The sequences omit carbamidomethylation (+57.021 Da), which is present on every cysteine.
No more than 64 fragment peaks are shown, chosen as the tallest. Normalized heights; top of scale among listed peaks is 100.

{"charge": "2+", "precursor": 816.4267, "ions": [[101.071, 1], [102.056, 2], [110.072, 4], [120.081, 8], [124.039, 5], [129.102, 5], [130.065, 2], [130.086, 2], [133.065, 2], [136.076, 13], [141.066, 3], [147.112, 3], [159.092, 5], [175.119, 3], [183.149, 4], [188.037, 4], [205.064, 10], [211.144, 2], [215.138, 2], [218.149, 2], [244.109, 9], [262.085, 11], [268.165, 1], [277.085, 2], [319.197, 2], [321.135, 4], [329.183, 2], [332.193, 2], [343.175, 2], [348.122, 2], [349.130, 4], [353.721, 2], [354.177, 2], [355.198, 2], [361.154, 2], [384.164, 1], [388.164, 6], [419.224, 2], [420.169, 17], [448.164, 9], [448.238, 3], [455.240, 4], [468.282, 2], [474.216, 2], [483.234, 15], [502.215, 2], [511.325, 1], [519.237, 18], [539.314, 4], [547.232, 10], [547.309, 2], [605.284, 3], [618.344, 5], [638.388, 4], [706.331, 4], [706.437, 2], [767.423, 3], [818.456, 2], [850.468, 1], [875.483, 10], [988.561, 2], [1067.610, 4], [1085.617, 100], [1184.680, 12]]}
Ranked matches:
* GM[Oxidation]GWVPIGSLAVETAK - 99%
Elemental formula: C73H118N18O22S
Monoisotopic mass: 1630.8389 Da
Matched intensity: 75%
Backbone bonds with an ion: 13 of 15
Source protein: Nebulin isoform X1 (neb, A0AC58GGB3)
Order not fixed by the main ion series: G1-M2, S9-L10
Assignments: 1085.617: y11, 519.237: a5, 420.169: a4, 483.234: b5-64, 1184.680: y12, 262.085: b3, 875.483: y9, 547.232: b5, 205.064: b2, 448.164: b4, 244.109: internal GW, 159.092: W immonium, 618.344: y6, 129.102: y1-18, 183.149: internal PI-28, 539.314: internal PIGSLA, 1067.610: y11-18, 448.238: y4, 141.066: b2-64, 147.112: y1, 319.197: y3, 547.309: y5, 130.086: y1-17, 355.198: internal PIGS, 329.183: internal GSLA, 102.056: E immonium, 343.175: internal GWV, 818.456: y8, 988.561: y10, 468.282: internal PIGSL, 218.149: y2, 211.144: internal PI, 268.165: internal PIG, 384.164: b4-64

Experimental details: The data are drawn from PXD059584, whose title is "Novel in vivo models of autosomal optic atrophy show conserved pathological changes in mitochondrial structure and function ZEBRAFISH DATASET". The sample is from Danio rerio. The sample: material: larval heads. Protease: trypsin. Acquisition was done on Q Exactive. Multiply charged fragments may be listed at their singly charged m/z, since the data were charge-deconvoluted.